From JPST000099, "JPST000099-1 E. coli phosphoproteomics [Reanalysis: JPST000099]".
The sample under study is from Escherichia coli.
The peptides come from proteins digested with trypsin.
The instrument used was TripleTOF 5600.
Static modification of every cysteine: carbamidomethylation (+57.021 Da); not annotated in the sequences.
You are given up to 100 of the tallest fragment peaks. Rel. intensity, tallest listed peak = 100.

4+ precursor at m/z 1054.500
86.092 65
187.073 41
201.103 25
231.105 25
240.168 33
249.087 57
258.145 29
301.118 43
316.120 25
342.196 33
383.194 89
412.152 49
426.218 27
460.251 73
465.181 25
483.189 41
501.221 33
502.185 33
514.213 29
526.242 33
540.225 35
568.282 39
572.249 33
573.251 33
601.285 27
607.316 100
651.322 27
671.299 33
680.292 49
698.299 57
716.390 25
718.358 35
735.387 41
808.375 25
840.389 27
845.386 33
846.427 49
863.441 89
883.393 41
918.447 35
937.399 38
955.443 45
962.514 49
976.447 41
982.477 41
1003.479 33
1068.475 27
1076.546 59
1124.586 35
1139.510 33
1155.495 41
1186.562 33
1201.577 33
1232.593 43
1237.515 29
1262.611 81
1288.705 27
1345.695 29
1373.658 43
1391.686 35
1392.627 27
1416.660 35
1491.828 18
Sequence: TM[Oxidation]YATLEEAIDAAREEFLADNPGIDAEDANVQQFNAQK (0.90)
Elemental formula: C180H276N48O67S
Backbone bonds with an ion: 11 of 37
Species: Escherichia coli
Observed mass: 4213.971 Da
Order not fixed by the main ion series: T1-M2, T5-I10, D11-E27, D28-A29, N35-K38
Fragment annotation: [(249.087, "b2"), (258.145, "y2-17"), (383.194, "internal PGID"), (412.152, "b3"), (460.251, "y4"), (465.181, "b4-18"), (483.189, "b4"), (607.316, "y5"), (718.358, "y6-17"), (735.387, "y6"), (863.441, "y7"), (937.399, "b8-18"), (962.514, "y8"), (1076.546, "y9"), (1139.510, "b10"), (1262.611, "y11"), (1373.658, "y12-18")]